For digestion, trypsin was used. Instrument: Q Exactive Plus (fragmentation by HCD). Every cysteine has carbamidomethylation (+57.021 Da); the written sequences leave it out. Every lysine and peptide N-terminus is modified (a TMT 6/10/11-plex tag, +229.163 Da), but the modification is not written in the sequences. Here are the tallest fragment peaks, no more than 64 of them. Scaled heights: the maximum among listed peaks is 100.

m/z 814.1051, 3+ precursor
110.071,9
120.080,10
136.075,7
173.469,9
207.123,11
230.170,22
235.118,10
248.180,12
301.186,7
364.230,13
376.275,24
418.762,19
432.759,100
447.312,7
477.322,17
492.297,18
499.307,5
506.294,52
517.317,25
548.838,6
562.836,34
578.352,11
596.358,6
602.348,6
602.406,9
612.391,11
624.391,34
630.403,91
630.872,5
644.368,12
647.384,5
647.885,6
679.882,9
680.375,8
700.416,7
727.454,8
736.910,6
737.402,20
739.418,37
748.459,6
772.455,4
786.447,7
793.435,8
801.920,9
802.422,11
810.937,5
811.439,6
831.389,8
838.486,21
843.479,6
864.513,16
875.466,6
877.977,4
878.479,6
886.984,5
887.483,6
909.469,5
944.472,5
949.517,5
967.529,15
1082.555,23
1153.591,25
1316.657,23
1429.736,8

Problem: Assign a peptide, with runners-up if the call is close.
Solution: SLSIPHFLYADEVDFTK (confident, 99%)

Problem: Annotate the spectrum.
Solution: 110.071 (imm(H)) | 120.080 (imm(F)) | 136.075 (imm(Y)) | 207.123 (int(PH-CO)) | 230.170 (cleaved tag) | 235.118 (int(PH)) | 376.275 (y1) | 432.759 (b6^2+) | 477.322 (y2) | 499.307 (b3-H2O) | 506.294 (b7^2+) | 517.317 (b3) | 562.836 (b8^2+) | 602.406 (a4) | 612.391 (b4-H2O) | 624.391 (y3) | 630.403 (b4) | 644.368 (b9^2+) | 679.882 (b10^2+) | 727.454 (b5) | 737.402 (b11^2+) | 739.418 (y4) | 801.920 (b12^2+) | 802.422 (b12^2+ isotope) | 838.486 (y5) | 864.513 (b6) | 949.517 (y6-H2O) | 967.529 (y6) | 1082.555 (y7) | 1153.591 (y8) | 1316.657 (y9) | 1429.736 (y10)
Likely interfering peptide: FPQVAATGDGPDIIFWAHDR, charge 3, m/z 814.75; its peaks: 602.348 (b3) | 772.455 (b5) | 831.389 (y6) | 944.472 (y7)